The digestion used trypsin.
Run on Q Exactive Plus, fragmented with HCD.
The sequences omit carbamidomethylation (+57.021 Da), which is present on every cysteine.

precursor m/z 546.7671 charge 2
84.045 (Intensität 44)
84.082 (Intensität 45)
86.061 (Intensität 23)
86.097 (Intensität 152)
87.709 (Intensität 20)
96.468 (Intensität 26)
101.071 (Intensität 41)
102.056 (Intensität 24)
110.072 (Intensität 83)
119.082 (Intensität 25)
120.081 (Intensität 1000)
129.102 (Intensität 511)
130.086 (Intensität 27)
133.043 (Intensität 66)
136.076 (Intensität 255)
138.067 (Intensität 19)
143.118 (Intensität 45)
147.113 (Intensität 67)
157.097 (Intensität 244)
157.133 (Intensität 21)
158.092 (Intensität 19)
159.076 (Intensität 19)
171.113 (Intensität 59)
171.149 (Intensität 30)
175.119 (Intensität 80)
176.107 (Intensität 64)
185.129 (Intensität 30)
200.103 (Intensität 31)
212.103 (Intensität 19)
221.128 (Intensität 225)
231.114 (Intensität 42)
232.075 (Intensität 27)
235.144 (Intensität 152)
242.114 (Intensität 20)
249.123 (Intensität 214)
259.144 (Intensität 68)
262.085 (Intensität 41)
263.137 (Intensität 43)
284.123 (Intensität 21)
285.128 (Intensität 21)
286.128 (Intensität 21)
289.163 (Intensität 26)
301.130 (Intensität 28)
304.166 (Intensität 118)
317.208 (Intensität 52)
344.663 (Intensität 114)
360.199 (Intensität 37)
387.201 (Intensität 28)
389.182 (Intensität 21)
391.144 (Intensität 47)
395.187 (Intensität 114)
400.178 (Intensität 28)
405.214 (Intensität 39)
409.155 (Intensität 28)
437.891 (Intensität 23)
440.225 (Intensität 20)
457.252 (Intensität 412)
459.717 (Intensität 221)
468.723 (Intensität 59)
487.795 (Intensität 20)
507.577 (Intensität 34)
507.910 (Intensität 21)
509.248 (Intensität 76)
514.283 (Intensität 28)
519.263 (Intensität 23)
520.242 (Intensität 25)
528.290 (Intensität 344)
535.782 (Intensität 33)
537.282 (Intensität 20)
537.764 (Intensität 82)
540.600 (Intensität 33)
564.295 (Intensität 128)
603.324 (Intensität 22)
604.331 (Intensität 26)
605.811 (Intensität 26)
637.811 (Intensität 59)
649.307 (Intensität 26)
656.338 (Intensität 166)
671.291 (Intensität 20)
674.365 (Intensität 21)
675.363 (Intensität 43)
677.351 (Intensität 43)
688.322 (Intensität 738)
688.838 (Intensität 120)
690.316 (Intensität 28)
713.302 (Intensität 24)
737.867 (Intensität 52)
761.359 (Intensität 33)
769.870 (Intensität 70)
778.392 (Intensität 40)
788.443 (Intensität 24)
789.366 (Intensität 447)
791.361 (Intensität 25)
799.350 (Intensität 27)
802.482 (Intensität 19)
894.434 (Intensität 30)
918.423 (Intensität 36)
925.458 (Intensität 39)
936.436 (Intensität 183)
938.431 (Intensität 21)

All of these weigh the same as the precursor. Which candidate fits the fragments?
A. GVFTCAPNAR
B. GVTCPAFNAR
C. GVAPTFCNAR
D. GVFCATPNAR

(A)
Counting the matched b and y ions gives 14 for A, 7 for B, 6 for C and 10 for D.

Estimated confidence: 99%
Peak annotations: y1+ at 175.119 | y3+ at 360.199 | y4+ at 457.252 | y5+ at 528.290 | y6+ at 688.322 | y6++ at 344.663 | y7+ at 789.366 | y7++ at 395.187 | y8+ at 936.436 | y8++ at 468.723 | b2+ at 157.097 | b3+ at 304.166 | b4+ at 405.214 | b9+ at 918.423 | y1-NH3+ at 158.092 | y4-NH3+ at 440.225 | y6-NH3+ at 671.291 | y8-H2O++ at 459.717 | y9-H2O++ at 509.248 | b4-H2O+ at 387.201 | a2+ at 129.102 | precursor-H2O++ at 537.764 | int PN at 212.103 | int FT-CO at 221.128 | int FT-H2O at 231.114 | int CA at 232.075 | int FT at 249.123 | int TC at 262.085 | int FTC-H2O at 391.144 | int FTC at 409.155 | F immonium at 120.081 | C(cam) immonium at 133.043